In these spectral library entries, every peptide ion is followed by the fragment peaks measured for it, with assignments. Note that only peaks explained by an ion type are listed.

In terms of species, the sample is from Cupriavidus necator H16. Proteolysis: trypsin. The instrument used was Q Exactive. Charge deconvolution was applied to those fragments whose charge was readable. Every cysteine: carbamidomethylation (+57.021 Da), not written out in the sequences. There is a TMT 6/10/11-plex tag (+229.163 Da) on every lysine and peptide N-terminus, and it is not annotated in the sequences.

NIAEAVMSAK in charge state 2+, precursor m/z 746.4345
- mass=102.056;height=0.035 "imm(E)"
- mass=104.054;height=0.026 "imm(M)"
- mass=230.172;height=0.746 "whole tag"
- mass=316.221;height=0.048 "a(1)"
- mass=344.216;height=0.340 "b(1)"
- mass=376.278;height=0.340 "y(1)"
- mass=429.305;height=0.127 "a(2)"
- mass=447.316;height=0.095 "y(2)"
- mass=457.300;height=0.186 "b(2)"
- mass=528.337;height=0.112 "b(3)"
- mass=534.348;height=0.137 "y(3)"
- mass=629.386;height=0.034 "a(4)"
- mass=657.379;height=0.202 "b(4)"
- mass=665.388;height=0.155 "y(4)"
- mass=700.419;height=0.024 "a(5)"
- mass=728.417;height=0.197 "b(5)"
- mass=737.434;height=0.021 "precursor-H2O²⁺"
- mass=764.456;height=0.085 "y(5)"
- mass=799.495;height=0.019 "a(6)"
- mass=827.486;height=0.138 "b(6)"
- mass=835.493;height=0.111 "y(6)"
- mass=958.526;height=0.075 "b(7)"
- mass=964.535;height=0.089 "y(7)"
- mass=1035.575;height=0.147 "y(8)"
- mass=1045.560;height=0.052 "b(8)"
- mass=1098.585;height=0.022 "b(9)-H2O"
- mass=1131.630;height=0.068 "y(9)-NH3"
- mass=1148.658;height=0.033 "y(9)"
- mass=1491.868;height=1.000 "precursor"
Est. probability: 99%

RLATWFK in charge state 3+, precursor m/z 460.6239
- mass=112.088;height=0.022 "imm(R-NH3)"
- mass=120.082;height=0.545 "imm(F)"
- mass=159.093;height=0.012 "imm(W)"
- mass=193.641;height=0.103 "b(1)²⁺"
- mass=230.172;height=0.218 "whole tag"
- mass=327.221;height=0.016 "b(4)-H2O²⁺"
- mass=376.278;height=0.348 "y(1)"
- mass=386.274;height=0.055 "b(1)"
- mass=482.331;height=0.188 "b(2)-NH3"
- mass=523.347;height=0.267 "y(2)"
- mass=829.528;height=0.153 "a(5)"
- mass=840.495;height=0.040 "b(5)-NH3"
- mass=857.524;height=0.048 "b(5)"
- mass=881.511;height=0.070 "y(5)"
- mass=976.597;height=0.080 "y(6)-H2O"
- mass=1004.589;height=0.034 "b(6)"
- mass=1379.864;height=1.000 "precursor"
Est. probability: 95%

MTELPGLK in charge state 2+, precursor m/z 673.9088
- mass=102.056;height=0.026 "imm(E)"
- mass=230.172;height=0.920 "whole tag"
- mass=333.218;height=0.117 "a(1)"
- mass=361.216;height=0.160 "b(1)"
- mass=376.278;height=0.222 "y(1)"
- mass=434.266;height=0.018 "a(2)"
- mass=462.260;height=0.064 "b(2)"
- mass=489.363;height=0.041 "y(2)"
- mass=546.384;height=0.041 "y(3)"
- mass=563.308;height=0.070 "a(3)"
- mass=573.294;height=0.027 "b(3)-H2O"
- mass=591.303;height=0.352 "b(3)"
- mass=643.437;height=0.498 "y(4)"
- mass=676.392;height=0.070 "a(4)"
- mass=704.388;height=0.221 "b(4)"
- mass=756.520;height=0.073 "y(5)"
- mass=858.461;height=0.024 "b(6)"
- mass=885.564;height=0.025 "y(6)"
- mass=943.546;height=0.021 "a(7)"
- mass=971.547;height=0.038 "b(7)"
- mass=986.615;height=0.075 "y(7)"
- mass=1346.819;height=1.000 "precursor"
Est. probability: 99%

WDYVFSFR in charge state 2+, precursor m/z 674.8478
- mass=112.088;height=0.062 "imm(R-NH3)"
- mass=120.082;height=0.731 "imm(F)"
- mass=136.077;height=0.174 "imm(Y)"
- mass=158.094;height=0.132 "y(1)-NH3"
- mass=159.093;height=0.115 "imm(W)"
- mass=175.120;height=0.463 "y(1)"
- mass=230.172;height=0.655 "whole tag"
- mass=305.163;height=0.130 "y(2)-NH3"
- mass=322.189;height=0.053 "y(2)"
- mass=378.167;height=0.040 "int. DYV"
- mass=388.257;height=0.074 "a(1)"
- mass=392.195;height=0.048 "y(3)-NH3"
- mass=409.222;height=0.050 "y(3)"
- mass=416.252;height=0.059 "b(1)"
- mass=531.280;height=0.425 "b(2)"
- mass=539.264;height=0.048 "y(4)-NH3"
- mass=556.291;height=0.057 "y(4)"
- mass=655.359;height=0.043 "y(5)"
- mass=694.343;height=0.330 "b(3)"
- mass=765.412;height=0.063 "a(4)"
- mass=793.412;height=0.310 "b(4)"
- mass=818.423;height=0.383 "y(6)"
- mass=912.485;height=0.041 "a(5)"
- mass=933.450;height=0.124 "y(7)"
- mass=940.482;height=0.126 "b(5)"
- mass=1009.500;height=0.061 "b(6)-H2O"
- mass=1027.509;height=0.080 "b(6)"
- mass=1348.695;height=1.000 "precursor"
Est. probability: 99%

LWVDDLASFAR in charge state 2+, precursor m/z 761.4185
- mass=112.088;height=0.063 "imm(R-NH3)"
- mass=120.082;height=0.301 "imm(F)"
- mass=158.093;height=0.060 "y(1)-NH3"
- mass=159.093;height=0.140 "imm(W)"
- mass=175.120;height=0.280 "y(1)"
- mass=229.131;height=0.044 "y(2)-NH3"
- mass=230.172;height=0.656 "whole tag"
- mass=315.261;height=0.098 "a(1)"
- mass=343.256;height=0.143 "b(1)"
- mass=529.336;height=0.046 "b(2)"
- mass=664.380;height=0.113 "y(6)"
- mass=743.429;height=0.072 "b(4)"
- mass=779.410;height=0.082 "y(7)"
- mass=858.458;height=0.120 "b(5)"
- mass=894.433;height=0.023 "y(8)"
- mass=971.539;height=0.036 "b(6)"
- mass=993.501;height=0.046 "y(9)"
- mass=1042.579;height=0.042 "b(7)"
- mass=1111.602;height=0.031 "b(8)-H2O"
- mass=1129.607;height=0.027 "b(8)"
- mass=1179.583;height=0.118 "y(10)"
- mass=1521.824;height=1.000 "precursor"
Est. probability: 99%

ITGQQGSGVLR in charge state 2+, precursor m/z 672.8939
- mass=101.072;height=0.090 "imm(Q)"
- mass=112.088;height=0.079 "imm(R-NH3)"
- mass=157.109;height=0.028 "y(1)-H2O"
- mass=158.093;height=0.088 "y(1)-NH3"
- mass=175.120;height=0.525 "y(1)"
- mass=230.172;height=1.000 "whole tag"
- mass=271.178;height=0.090 "y(2)-NH3"
- mass=288.205;height=0.050 "y(2)"
- mass=315.261;height=0.197 "a(1)"
- mass=343.256;height=0.244 "b(1)"
- mass=444.303;height=0.049 "b(2)"
- mass=473.332;height=0.038 "a(3)"
- mass=501.326;height=0.057 "b(3)"
- mass=588.350;height=0.042 "y(6)"
- mass=601.390;height=0.031 "a(4)"
- mass=629.384;height=0.083 "b(4)"
- mass=716.405;height=0.033 "y(7)"
- mass=757.441;height=0.060 "b(5)"
- mass=814.467;height=0.025 "b(6)"
- mass=844.466;height=0.029 "y(8)"
- mass=901.489;height=0.149 "b(7)"
- mass=958.518;height=0.179 "b(8)"
- mass=1002.536;height=0.307 "y(10)"
- mass=1029.588;height=0.043 "a(9)"
- mass=1057.587;height=0.091 "b(9)"
Est. probability: 99%